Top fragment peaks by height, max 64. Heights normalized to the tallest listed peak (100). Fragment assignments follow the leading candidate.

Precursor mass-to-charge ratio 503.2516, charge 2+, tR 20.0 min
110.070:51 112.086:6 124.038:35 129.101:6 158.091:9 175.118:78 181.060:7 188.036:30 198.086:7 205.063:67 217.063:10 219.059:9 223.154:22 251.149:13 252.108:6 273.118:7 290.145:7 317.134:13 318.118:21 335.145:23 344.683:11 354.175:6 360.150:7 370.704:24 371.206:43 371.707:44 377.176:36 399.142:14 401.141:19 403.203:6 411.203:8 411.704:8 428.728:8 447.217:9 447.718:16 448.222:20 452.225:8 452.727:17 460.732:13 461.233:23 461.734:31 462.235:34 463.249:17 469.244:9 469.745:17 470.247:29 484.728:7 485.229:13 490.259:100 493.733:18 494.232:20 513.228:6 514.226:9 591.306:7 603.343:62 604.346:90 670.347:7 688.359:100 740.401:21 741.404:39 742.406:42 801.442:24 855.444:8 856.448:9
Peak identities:
y1-H2O: 129.101
b2: 205.063
y7^2+: 344.683
y5: 463.249
y6: 591.306
y7-H2O: 670.347
y7: 688.359
y8: 801.442
Candidates:
* GM(ox)LPQGASTK (fairly high)
PTMs: oxidation on M2
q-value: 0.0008
Organism: Flavobacterium johnsoniae
Observed mass: 1004.489 Da

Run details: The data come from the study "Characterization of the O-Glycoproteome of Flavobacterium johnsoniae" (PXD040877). The origin of the sample is Flavobacterium johnsoniae UW101. Conditions of this sample: strain: UW101; material: soluble fraction; extract: SDS-PAGE gel bands, trypsin digest. The digestion used trypsin. Instrument | Orbitrap Fusion Lumos.